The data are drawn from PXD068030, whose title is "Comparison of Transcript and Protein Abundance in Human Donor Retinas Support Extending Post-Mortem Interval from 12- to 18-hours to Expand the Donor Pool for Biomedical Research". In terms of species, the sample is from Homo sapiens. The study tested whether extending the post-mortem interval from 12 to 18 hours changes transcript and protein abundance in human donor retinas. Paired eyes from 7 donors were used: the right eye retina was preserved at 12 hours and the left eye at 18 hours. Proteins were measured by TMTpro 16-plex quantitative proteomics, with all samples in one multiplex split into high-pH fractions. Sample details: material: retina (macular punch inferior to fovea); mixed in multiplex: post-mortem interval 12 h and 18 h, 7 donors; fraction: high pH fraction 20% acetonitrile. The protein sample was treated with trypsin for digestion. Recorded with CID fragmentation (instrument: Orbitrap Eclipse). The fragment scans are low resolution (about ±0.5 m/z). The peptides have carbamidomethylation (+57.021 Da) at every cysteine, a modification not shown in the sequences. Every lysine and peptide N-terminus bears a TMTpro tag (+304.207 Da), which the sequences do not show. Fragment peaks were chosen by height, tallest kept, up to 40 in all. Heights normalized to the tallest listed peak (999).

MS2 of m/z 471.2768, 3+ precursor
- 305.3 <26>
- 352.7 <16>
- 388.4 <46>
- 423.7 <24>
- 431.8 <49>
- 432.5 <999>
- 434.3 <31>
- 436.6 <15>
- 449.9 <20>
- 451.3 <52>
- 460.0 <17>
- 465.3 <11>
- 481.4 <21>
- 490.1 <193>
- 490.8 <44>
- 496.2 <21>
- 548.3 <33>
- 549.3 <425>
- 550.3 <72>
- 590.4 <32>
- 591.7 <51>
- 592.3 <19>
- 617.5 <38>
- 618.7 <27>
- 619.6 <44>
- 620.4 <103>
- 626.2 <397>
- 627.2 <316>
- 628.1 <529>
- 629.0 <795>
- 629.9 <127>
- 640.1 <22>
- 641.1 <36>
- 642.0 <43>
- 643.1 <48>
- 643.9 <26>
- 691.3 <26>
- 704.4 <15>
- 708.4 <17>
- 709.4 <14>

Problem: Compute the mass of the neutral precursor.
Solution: Taking the proton mass 1.00728 off the m/z and then multiplying by 3 gives 1410.809 Da.

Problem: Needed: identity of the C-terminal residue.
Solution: The residue is lysine (K).

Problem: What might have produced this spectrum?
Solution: EDAANRK
Posterior probability: 0.99

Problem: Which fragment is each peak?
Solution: [(432.5, "y5²⁺"), (451.3, "y1"), (490.1, "y6²⁺"), (549.3, "b2"), (550.3, "b2 iso1"), (590.4, "y2-NH3"), (620.4, "b3"), (691.3, "b4")]

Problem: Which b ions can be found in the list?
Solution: b2, b3 and b4.

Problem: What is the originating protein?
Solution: Gelsolin (GSN, P06396), residues 290 to 296 (other genes whose proteins hold it: 1).

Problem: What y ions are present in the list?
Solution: y1, y5 and y6.

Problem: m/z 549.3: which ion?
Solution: That's b2 at m/z 549.3, in other words the first 2 residues (ED), charge 1+.